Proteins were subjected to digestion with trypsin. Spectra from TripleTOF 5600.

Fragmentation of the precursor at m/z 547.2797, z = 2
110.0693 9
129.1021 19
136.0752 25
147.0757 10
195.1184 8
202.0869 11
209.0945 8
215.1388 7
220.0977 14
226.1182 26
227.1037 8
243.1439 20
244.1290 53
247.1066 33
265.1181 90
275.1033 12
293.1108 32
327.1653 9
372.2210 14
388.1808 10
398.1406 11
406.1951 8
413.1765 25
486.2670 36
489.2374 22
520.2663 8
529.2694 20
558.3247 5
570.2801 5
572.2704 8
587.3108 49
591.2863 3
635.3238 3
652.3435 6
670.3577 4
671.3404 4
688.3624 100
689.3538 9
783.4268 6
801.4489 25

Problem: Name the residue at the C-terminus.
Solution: It is glutamine (Q).

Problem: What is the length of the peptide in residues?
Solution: 9 residues in total.

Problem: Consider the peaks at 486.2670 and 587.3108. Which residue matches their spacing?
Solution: The gap is 101.0438, which matches threonine (T), residue mass 101.0477.

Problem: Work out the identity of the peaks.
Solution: imm. Y at 136.0752 | y1 at 147.0757 | int LT at 215.1388 | y2-H2O at 226.1182 | y2-NH3 at 227.1037 | int NK at 243.1439 | y2 at 244.1290 | a2 at 265.1181 | b2-H2O at 275.1033 | b2 at 293.1108 | y3 at 372.2210 | b3-H2O at 388.1808 | b3 at 406.1951 | y4 at 486.2670 | b4-H2O at 489.2374 | y5-NH3 at 570.2801 | y5 at 587.3108 | y6-H2O at 670.3577 | y6-NH3 at 671.3404 | y6 at 688.3624 | y7-H2O at 783.4268 | y7 at 801.4489

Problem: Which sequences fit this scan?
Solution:
- EYLTTNKPQ (confident)

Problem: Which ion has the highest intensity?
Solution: The ion at m/z 688.3624 is y6, corresponding to the last 6 residues (TTNKPQ), charge 1+.

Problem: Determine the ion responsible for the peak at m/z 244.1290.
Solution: The signal at m/z 244.1290 is annotated y2: the last 2 residues (PQ), charge 1+.

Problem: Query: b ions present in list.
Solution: b2 and b3.